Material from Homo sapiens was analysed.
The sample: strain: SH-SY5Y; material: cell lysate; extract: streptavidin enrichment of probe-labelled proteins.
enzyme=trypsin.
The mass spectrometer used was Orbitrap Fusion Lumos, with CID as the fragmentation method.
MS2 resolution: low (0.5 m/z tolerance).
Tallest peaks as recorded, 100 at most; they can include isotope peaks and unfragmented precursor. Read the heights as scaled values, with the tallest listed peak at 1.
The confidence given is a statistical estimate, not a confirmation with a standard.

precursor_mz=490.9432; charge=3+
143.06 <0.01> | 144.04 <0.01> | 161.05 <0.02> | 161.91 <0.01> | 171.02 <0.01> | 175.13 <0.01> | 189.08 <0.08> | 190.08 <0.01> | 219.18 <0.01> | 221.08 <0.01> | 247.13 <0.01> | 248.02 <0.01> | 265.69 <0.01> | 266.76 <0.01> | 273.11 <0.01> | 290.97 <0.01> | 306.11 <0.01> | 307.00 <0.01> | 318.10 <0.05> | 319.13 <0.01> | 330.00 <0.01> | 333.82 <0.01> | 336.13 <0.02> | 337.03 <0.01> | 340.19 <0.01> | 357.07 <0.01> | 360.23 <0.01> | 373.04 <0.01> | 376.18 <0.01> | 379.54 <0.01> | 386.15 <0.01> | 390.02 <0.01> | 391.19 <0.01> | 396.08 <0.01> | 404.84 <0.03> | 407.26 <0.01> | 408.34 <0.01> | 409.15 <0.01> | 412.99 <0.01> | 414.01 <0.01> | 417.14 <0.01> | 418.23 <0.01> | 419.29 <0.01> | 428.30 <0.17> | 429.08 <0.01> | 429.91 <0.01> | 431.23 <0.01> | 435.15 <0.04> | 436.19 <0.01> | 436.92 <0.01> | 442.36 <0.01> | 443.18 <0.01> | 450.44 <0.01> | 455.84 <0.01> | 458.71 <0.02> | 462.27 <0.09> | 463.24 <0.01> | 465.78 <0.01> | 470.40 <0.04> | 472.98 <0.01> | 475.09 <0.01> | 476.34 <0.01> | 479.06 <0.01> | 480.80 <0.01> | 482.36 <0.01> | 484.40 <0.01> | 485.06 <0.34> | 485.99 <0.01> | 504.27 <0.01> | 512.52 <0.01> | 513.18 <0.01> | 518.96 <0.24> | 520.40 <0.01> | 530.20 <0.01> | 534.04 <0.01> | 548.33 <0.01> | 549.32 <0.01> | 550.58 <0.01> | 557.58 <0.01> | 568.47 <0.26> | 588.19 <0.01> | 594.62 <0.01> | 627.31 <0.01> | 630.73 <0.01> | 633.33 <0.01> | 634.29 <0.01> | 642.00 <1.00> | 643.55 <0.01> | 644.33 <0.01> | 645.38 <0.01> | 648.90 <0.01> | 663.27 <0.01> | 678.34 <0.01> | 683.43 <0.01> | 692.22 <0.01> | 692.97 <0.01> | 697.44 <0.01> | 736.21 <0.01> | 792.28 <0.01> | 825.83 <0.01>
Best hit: STFVLDEFK(+229.16)R
ID confidence: 99%
PTMs: a TMT 6/10/11-plex tag on K9
Molecular formula: C65[13C]4H108N15[15N]O19
Explained intensity: 90%
Backbone bonds with an ion: 5 of 9
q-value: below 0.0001
Protein match: Elongation factor 1-gamma (EEF1G, P26641)
Species: Homo sapiens
Neutral mass: 1469.808 Da
Fragment matches: a2 at 161.05, b2 at 189.08, b3-H2O at 318.10, y4++ at 404.84, y8+++ at 428.30, b4 at 435.15, b4 13C at 436.19, y5++ or y9+++ at 462.27, b8++ at 470.40, parent-H2O+++ at 485.06, y6++ at 518.96, y7++ at 568.47, y8++ at 642.00